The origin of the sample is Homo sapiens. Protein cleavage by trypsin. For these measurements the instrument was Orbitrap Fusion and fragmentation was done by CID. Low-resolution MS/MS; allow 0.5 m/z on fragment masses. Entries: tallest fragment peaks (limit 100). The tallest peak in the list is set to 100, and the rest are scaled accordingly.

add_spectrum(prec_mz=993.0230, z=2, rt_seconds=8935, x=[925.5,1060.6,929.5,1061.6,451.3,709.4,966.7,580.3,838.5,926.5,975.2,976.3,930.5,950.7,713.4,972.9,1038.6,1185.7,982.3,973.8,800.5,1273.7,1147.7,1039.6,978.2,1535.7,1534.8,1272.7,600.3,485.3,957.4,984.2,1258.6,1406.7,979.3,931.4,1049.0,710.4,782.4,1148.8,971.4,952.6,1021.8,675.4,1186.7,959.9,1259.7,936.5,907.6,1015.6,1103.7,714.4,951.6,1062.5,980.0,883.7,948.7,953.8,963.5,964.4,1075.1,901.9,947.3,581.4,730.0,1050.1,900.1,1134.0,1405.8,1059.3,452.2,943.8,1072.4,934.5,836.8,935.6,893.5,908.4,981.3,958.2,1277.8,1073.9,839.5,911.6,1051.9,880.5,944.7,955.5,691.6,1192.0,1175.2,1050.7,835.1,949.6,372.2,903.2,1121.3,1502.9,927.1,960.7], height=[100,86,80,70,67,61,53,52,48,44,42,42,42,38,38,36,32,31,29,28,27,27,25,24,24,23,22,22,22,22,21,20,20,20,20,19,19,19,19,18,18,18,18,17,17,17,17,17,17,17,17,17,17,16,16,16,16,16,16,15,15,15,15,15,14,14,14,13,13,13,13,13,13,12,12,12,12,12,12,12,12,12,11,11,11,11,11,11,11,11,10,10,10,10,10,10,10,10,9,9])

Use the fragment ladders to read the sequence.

From precursor m/z 993.0230 and charge 2+, the neutral mass comes to 1984.031 Da.

For the y series, read from the C-terminus and start from water plus a proton (19.018):
y1 451.3: +432.3 = K(+304.21)
y2 580.3: +129.0 = E
y3 709.4: +129.1 = E
y4 838.5: +129.1 = E
y5 925.5: +87.0 = S
y6 1038.6: +113.1 = L/I
y7 1185.7: +147.1 = F
y8 1272.7: +87.0 = S
Taking the last y ion from MH+ leaves 712.3 = a stretch that the mass alone does not identify

The b ions, taken from the N-terminus, build up from a proton (1.007):
b? 372.2: +371.2 = a stretch that the mass alone does not identify
b? 485.3: +113.1 = L/I
b? 600.3: +115.0 = D
b? 713.4: +113.1 = L/I
b? 800.5: +87.1 = S
b? 1060.6: +260.1 = perhaps E + M, or F + L/I, or L/I + M(+15.99), or P + Y (order unknown)
b? 1147.7: +87.1 = S
b? 1534.8: +387.1 = a stretch that the mass alone does not identify
Whole peptide (MH+, less water) minus the last b ion: 432.2 = K(+304.21)

The steps fix {371.2}LDLSFLSEEEK[TMTpro], where a mass stands for residues that they leave open. Any L could be I.

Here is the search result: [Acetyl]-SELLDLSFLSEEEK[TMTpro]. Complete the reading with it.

[Acetyl]-SEL accounts for the 371.2 gap (calc. 371.169).
The whole peptide comes to 1984.021 Da, against 1984.031 measured.

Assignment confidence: high, 99%
Fragment ions:
| m/z | ion |
|---|---|
| 451.3 | y1 +K[TMTpro] |
| 580.3 | y2 +E |
| 709.4 | y3 +E |
| 838.5 | y4 +E |
| 925.5 | y5 +S |
| 1038.6 | y6 +L |
| 1185.7 | y7 +F |
| 1272.7 | y8 +S |
| 372.2 | b3 +[Acetyl]-SEL |
| 485.3 | b4 +L |
| 600.3 | b5 +D |
| 713.4 | b6 +L |
| 800.5 | b7 +S |
| 1060.6 | b9 +FL |
| 1147.7 | b10 +S |
| 1534.8 | b13 +EEE |
| 782.4 | b7-H2O |
| 929.5 | b8-H2O |
| 1258.6 | b11-H2O |
| 984.2 | prec-H2O^2 |
| 452.2 | y1 isotope |
| 581.4 | y2 isotope |
| 710.4 | y3 isotope |
| 714.4 | b6 isotope |
| 839.5 | y4 isotope |
| 926.5 | y5 isotope |
| 930.5 | b8-H2O isotope |
| 1039.6 | y6 isotope |
| 1061.6 | b9 isotope |
| 1148.8 | b10 isotope |
| 1186.7 | y7 isotope |
| 1259.7 | b11-H2O isotope |
| 1535.7 | b13 isotope |